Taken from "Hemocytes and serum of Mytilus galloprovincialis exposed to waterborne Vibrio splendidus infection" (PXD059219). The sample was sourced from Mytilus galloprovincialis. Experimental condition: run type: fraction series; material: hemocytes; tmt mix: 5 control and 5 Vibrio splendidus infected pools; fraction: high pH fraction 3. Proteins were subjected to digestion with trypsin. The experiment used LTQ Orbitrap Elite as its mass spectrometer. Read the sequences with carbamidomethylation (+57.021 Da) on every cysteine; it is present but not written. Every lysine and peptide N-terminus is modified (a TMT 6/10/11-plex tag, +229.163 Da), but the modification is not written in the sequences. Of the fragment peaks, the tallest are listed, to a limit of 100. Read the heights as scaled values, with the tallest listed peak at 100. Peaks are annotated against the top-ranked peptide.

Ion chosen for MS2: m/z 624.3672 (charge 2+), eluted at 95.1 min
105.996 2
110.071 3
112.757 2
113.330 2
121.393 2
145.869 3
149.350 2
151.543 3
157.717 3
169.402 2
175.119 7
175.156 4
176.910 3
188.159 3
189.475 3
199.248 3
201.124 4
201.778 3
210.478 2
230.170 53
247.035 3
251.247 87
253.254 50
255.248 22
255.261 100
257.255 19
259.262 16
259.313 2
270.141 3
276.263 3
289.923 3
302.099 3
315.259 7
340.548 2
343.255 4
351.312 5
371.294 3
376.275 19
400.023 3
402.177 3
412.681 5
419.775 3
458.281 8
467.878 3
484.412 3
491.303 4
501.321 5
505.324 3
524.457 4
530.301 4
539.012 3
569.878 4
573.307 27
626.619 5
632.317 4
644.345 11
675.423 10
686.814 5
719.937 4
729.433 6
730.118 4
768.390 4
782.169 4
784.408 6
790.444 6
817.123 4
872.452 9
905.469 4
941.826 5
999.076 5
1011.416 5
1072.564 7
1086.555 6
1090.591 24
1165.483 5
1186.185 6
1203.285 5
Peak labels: whole tag 230.170 | a1+ 315.259 | b1+ 343.255 | y1+ 376.275 | b2+ 458.281 | y2+ 491.303 | b3+ 573.307 | b4+ 644.345 | y4+ 675.423 | y5+ 790.444 | b6+ 872.452 | y6+ 905.469
Best match: IDDAIDK
Probability correct: 98%
Other contenders: nothing close
PTMs: only the fixed ones
Molecular formula: C49[13C]8H96N10[15N]2O18
Matched intensity: 23%
From protein: Receptor expression-enhancing protein (MGAL_10B019678, A0A8B6C249)
Residues: 159-165
Protein's organism: Mytilus galloprovincialis
Observed mass: 1246.720 Da
Order taken from the database: none